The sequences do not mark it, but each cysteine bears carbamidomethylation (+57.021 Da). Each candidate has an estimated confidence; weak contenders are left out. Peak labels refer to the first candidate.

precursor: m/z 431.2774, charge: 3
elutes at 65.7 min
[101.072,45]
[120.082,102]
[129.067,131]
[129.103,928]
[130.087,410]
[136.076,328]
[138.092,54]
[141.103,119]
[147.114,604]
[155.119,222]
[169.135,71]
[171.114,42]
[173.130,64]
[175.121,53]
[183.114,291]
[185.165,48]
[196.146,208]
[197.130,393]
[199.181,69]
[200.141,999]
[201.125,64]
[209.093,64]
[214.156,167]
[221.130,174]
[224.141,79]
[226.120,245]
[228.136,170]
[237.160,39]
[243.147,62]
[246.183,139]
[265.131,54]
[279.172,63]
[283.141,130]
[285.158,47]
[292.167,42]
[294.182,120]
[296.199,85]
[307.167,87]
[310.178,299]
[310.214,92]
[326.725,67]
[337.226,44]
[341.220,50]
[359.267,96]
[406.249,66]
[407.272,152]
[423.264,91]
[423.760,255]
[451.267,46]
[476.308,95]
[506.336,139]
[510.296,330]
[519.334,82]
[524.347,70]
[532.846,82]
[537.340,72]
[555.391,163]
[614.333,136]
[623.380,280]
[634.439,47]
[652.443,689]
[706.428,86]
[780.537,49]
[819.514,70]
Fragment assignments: 200.14 -> a2, 129.10 -> y1-H2O, 652.44 -> y6, 147.11 -> y1, 130.09 -> y1-NH3, 228.14 -> b2, 555.39 -> y5, 246.18 -> y2, 506.34 -> int PPVLV, 294.18 -> int PPV, 359.27 -> y3, 476.31 -> y9^2, 310.21 -> int PVL, 532.85 -> y10^2, 326.73 -> y6^2, 341.22 -> b3, 780.54 -> y7, 285.16 -> int LGN
Ranked matches:
1. NLLGNKPPVLVK - high, 99%
Modified residues: none
Elemental formula: C60H106N16O15
Theoretical neutral mass: 1290.8024 Da
Matched intensity: 46%
Bond coverage: 8 of 11
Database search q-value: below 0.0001
Source protein: Dihydroorotate dehydrogenase (quinone), mitochondrial (URA9, Q874I4)
Residues whose order the peaks leave open: N1-L2, G4-N5, P8-V9

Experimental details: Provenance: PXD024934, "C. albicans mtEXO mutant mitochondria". Taxonomy: Candida albicans. Conditions of this sample: material: isolated mitochondria; extract: FASP trypsin digest. Protein cleavage by trypsin. Recorded with HCD fragmentation (instrument: LTQ Orbitrap Elite).